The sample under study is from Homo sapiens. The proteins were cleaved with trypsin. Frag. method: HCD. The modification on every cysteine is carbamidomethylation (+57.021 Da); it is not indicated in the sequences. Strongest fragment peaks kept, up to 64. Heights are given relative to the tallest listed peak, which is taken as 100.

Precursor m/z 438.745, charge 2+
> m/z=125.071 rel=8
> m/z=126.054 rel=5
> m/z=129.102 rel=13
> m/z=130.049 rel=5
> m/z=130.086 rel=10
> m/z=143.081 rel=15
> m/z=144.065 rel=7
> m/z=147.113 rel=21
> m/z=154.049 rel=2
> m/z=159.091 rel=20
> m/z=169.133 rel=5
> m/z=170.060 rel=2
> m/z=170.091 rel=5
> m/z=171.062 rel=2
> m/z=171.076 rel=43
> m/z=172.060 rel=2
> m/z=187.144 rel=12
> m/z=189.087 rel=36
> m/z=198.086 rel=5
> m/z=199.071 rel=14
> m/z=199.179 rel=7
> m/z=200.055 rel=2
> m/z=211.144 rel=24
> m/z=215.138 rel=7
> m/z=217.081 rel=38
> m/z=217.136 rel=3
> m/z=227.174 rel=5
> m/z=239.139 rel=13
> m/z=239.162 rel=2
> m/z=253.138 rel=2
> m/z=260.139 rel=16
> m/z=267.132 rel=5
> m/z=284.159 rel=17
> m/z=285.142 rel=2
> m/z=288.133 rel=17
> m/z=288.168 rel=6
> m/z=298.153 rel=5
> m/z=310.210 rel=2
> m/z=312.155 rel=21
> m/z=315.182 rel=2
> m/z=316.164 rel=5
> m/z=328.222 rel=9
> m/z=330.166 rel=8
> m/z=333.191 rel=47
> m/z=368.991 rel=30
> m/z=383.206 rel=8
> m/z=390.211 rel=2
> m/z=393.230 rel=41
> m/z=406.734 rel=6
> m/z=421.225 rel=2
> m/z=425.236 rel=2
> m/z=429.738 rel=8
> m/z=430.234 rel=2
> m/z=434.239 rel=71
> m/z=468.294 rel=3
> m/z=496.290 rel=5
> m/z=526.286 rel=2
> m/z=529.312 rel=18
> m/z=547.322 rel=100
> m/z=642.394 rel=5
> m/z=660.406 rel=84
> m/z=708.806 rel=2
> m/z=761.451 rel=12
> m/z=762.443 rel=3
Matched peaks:
547.32  y4
660.41  y5
434.24  y3
333.19  y2
217.08  b2
189.09  a2
147.11  y1
312.16  b3-H2O
159.09  immonium W
529.31  y4-H2O
288.13  int(TW)
260.14  int(TW-CO)
199.07  b2-H2O
129.10  y1-H2O
187.14  int(TL-CO)
761.45  y6
130.09  y1-NH3
328.22  int(TLL)
429.74  precursor-H2O^2
330.17  b3
199.18  int(LL-CO)
215.14  int(TL)
642.39  y5-H2O
316.16  y2-NH3
227.17  int(LL)
315.18  y2-H2O
430.23  precursor-NH3^2
200.06  b2-NH3
526.29  b5-H2O
310.21  int(TLL-H2O)
425.24  b4-H2O
Sequence: N[Deamidated]TLLTWK - 99%
Calculated monoisotopic mass: 875.4753 Da
Intensity explained: 68%
Bonds covered: 6 of 6
Protein: Tetratricopeptide repeat protein 23-like (TTC23L, Q6PF05)
Residues: 141-147
Taxon: Homo sapiens